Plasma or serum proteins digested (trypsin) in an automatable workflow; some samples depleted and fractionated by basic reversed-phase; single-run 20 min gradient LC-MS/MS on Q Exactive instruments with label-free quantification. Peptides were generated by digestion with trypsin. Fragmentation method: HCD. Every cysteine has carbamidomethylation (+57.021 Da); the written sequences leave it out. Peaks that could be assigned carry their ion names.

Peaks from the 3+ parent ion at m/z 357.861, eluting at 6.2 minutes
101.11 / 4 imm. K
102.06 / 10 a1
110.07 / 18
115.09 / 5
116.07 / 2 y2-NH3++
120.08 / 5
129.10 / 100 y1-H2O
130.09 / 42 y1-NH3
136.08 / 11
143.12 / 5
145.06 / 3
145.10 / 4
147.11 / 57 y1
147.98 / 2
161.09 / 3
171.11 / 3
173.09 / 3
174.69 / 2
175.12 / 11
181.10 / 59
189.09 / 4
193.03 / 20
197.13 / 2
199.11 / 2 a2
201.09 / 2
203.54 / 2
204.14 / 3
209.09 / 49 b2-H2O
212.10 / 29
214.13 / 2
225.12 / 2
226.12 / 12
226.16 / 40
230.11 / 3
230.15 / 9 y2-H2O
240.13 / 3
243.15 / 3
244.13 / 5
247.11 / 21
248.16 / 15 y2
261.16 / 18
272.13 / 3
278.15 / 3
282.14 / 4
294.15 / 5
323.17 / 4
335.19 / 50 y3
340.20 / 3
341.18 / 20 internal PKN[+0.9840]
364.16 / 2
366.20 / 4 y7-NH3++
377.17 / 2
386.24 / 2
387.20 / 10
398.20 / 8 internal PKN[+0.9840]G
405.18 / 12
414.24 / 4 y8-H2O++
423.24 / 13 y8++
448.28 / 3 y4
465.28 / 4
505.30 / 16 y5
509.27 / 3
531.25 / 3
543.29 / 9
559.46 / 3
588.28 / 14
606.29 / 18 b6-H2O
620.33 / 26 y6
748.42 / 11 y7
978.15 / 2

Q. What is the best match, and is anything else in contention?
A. EPPKN[+0.9840]GISTK 99%